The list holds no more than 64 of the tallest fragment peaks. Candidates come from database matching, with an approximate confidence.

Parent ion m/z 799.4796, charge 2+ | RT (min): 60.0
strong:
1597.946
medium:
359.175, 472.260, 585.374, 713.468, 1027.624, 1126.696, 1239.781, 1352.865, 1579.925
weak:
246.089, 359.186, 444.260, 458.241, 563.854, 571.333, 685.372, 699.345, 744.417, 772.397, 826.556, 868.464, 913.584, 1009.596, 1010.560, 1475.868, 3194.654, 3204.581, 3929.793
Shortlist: {"MNLIVNSIKPVITR": "confident"}
Molecular formula: C71H128N20O19S; Matched intensity: 89%; Bond coverage: 8 of 13; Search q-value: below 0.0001; Order not fixed by the main ion series: M1-N2, P10-R14
Ions assigned: b2 = 246.089, b3 = 359.175, b4 = 472.260, y10++ = 563.854, b5 = 571.333, y5 = 585.374, b6 = 685.372, y6 = 713.468, b7 = 772.397, y7 = 826.556, b8-NH3 = 868.464, y8 = 913.584, y9 = 1027.624, y10 = 1126.696, y11 = 1239.781, y12 = 1352.865, p = 1597.946

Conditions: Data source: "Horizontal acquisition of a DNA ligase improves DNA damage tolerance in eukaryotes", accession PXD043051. The analysed material came from Adineta vaga. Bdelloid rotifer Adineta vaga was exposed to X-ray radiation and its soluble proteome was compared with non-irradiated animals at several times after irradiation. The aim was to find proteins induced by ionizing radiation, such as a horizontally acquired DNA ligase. Experimental condition: material: whole animal soluble protein extract. Proteins were digested with trypsin. Spectrometer: timsTOF Pro.